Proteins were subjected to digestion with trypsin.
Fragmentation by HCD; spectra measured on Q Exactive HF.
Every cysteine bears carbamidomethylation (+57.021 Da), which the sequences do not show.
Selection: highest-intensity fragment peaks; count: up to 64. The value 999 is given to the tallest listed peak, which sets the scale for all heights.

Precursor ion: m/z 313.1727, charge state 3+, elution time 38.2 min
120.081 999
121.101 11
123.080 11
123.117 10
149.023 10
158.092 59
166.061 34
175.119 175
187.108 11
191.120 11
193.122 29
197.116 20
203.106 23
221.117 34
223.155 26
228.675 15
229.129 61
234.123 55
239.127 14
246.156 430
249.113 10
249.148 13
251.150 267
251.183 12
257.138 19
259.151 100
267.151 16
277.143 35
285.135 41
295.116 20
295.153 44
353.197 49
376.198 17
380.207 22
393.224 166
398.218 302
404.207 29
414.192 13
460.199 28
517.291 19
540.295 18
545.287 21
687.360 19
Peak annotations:
  120.081 imm(F)
  246.156 y2
  398.218 b3
  251.150 b2
  175.119 y1
  393.224 y3
  229.129 y2-NH3
  158.092 y1-NH3
  285.135 int HF
  223.155 a2
  380.207 b3-H2O
  545.287 b4
  197.116 y3²⁺
  257.138 int HF-CO
  517.291 a4
  687.360 y5
  540.295 y4
  376.198 y3-NH3
Candidate: LHFFFAR
Estimated probability: 98%
Modified residues: none
Molecular formula: C48H64N12O8
Error: -0.8 ppm
Explained intensity: 81%
Bond coverage: 5 of 6
Stretches of unproven order: L1-H2